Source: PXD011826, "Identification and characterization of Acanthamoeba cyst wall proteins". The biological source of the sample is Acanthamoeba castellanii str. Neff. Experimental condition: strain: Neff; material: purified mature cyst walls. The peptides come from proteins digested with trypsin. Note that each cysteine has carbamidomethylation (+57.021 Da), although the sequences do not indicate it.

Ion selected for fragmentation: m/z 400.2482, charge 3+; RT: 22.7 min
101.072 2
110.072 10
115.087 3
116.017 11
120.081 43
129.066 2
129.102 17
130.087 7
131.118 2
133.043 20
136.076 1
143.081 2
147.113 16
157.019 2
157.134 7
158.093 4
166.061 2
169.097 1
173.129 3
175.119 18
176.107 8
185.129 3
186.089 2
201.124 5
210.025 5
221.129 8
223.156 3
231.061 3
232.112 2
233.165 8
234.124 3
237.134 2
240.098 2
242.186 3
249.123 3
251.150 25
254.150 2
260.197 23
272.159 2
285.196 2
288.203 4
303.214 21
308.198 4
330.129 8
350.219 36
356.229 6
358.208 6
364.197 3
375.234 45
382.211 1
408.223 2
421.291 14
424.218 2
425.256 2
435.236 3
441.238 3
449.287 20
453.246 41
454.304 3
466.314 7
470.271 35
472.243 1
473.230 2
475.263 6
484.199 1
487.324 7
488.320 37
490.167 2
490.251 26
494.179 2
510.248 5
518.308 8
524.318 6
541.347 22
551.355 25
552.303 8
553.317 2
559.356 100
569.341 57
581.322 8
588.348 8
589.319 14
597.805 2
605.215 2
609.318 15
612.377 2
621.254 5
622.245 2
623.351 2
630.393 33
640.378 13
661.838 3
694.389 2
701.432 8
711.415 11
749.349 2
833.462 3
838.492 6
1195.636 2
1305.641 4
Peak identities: 175.12: y1, 288.20: y2, 375.23: y3, 488.32: y4, 559.36: y5, 630.39: y6, 356.23: b4, 470.27: b5, 569.34: b6, 640.38: b7, 711.42: b8, 158.09: y1-NH3, 358.21: y3-NH3, 541.35: y5-H2O, 612.38: y6-H2O, 169.10: b2-NH3, 453.25: b5-NH3, 623.35: b7-NH3, 694.39: b8-NH3, 115.09: int. AA-CO, 143.08: int. AA, 157.13: int. AI-CO, 173.13: int. IS-CO, 185.13: int. AI, 186.09: int. AN, 201.12: int. IS, 254.15: int. AIS-H2O, 272.16: int. AIS
Shortlist:
1. KGVANVAAISLR | 99%
Precursor mass error: +2.8 ppm
Explained intensity: 46%
Backbone bonds with an ion: 8 of 11
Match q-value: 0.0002
Species: Acanthamoeba castellanii
Observed mass: 1197.723 Da
Order taken from the database: K1-A4
Probably co-isolated: LHVVCVDDLK (3+), giving 147.11: y1, 251.15: b2, 260.20: y2, 350.22: b3, 449.29: b4, 490.25: y4, 589.32: y5, 609.32: b5, 749.35: y6